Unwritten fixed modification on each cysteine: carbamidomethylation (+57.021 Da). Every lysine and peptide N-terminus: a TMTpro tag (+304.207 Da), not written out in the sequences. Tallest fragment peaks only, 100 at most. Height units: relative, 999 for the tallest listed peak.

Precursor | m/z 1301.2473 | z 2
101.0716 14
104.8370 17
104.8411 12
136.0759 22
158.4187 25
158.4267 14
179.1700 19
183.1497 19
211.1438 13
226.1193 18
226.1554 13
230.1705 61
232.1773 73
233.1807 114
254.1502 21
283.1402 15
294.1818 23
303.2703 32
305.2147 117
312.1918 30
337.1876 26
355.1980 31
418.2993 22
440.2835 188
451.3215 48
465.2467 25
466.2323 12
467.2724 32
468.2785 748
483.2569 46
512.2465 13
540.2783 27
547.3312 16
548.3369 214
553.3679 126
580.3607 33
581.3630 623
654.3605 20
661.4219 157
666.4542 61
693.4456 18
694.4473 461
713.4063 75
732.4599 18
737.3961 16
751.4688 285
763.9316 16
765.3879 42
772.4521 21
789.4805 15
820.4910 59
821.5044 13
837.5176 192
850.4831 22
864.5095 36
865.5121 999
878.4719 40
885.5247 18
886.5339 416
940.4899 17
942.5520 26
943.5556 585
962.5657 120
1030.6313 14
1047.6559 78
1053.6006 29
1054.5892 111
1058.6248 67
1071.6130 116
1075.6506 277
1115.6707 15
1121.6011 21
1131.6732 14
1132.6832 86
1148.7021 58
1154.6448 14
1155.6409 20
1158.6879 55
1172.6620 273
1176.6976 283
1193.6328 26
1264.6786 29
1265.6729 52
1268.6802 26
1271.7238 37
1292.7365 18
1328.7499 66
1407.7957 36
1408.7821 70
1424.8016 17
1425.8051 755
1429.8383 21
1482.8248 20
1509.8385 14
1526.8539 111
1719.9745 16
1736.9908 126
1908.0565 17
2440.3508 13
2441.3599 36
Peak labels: b5+ at 865.51; y11+ at 1425.81; b1+ at 468.28; b2+ at 581.36; y6+ at 943.56; b3+ at 694.45; y5+ at 886.53; b4+ at 751.47; b8+ at 1176.70; b7+ at 1075.65; y8+ at 1172.66; y2+ at 548.34; a5+ at 837.52; a1+ at 440.28; y3+ at 661.42; a2+ at 553.37; y14+ at 1736.99; b6+ at 962.57; cleaved tag at 305.21; y7+ at 1071.61; y12+ at 1526.85; y7-NH3+ at 1054.59; a7+ at 1047.66; y11++ at 713.41; y11-NH3+ at 1408.78; b7-NH3+ at 1058.62; y10+ at 1328.75; a3+ at 666.45; a8+ at 1148.70; b8-H2O+ at 1158.69; y1+ at 451.32; int. PGVTQ at 483.26; y9+ at 1271.72; y11-H2O+ at 1407.80; int. TPGV at 355.20; int. PLT at 312.19; y7-H2O+ at 1053.60; int. PGVTQG at 540.28; int. PLT-H2O at 294.18; Imm-Y at 136.08; b11+ at 1429.84; y4-NH3+ at 772.45; int. PGV at 254.15; y8-NH3+ at 1155.64; int. PL-CO at 183.15; int. PQ at 226.12; p-NH3++ at 1292.74; y16+ at 1908.06; y12++ at 763.93; y14-NH3+ at 1719.97; y4+ at 789.48; int. QGP at 283.14; y12-NH3+ at 1509.84; Imm-Q at 101.07; y8-H2O+ at 1154.64; int. PL at 211.14
Candidate: YILGNPLTPGVTQGPQID[Dehydrated]K
Confidence: good, 90%
Modified residues: dehydration on D18
Monoisotopic mass: 2600.4823 Da
Share of listed intensity explained: 87%
Source protein: Aldehyde dehydrogenase 1A1 (ALDH1A1, P00352)
Position in protein: 330-348
Protein's organism: Homo sapiens
Precursor neutral mass: 2600.480 Da
Order not fixed by the main ion series: none

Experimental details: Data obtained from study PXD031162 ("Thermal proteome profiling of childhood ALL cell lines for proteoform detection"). Material from Homo sapiens was analysed. Digested with trypsin. Run on Q Exactive HF, fragmented with HCD.